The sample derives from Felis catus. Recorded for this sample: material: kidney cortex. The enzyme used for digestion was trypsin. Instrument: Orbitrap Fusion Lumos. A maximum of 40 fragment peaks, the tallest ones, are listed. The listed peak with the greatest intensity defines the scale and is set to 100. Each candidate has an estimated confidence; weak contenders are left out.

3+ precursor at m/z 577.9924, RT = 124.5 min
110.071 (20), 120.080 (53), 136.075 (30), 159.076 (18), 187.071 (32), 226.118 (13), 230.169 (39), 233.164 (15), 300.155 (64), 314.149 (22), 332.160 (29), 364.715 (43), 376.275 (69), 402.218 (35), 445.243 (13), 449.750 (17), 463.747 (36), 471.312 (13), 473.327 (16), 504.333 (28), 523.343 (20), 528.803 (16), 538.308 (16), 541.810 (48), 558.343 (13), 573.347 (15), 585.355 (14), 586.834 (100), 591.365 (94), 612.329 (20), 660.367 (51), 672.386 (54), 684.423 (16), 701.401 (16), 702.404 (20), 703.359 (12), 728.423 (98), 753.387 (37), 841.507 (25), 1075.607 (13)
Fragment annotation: 376.275 (y1); 504.333 (y2); 591.365 (y3); 728.423 (y4); 364.715 (y4^2+); 841.507 (y5); 1075.607 (y7); 538.308 (y7^2+); 586.834 (y8^2+); 660.367 (y9^2+); 187.071 (b2); 300.155 (b3); 159.076 (a2); 314.149 (int(FPS-18)); 332.160 (int(FPS)); 445.243 (int(LFPS)); 110.071 (immonium H); 120.080 (immonium F); 230.169 (tag ion)
Top hit: DAILFPSFIHSQK(+229.16), 85% / DALLFPSFIHSQK(+229.16), 15%
Leucine and isoleucine cannot be told apart here.
Mods: a TMT 6/10/11-plex tag on K13; Elemental formula: C79[13C]4H127N18[15N]O21; Theoretical neutral mass: 1730.9558 Da; Error: -0.3 ppm; Matched intensity: 63%; Cleavages seen: 10 of 12; Neutral mass: 1730.955 Da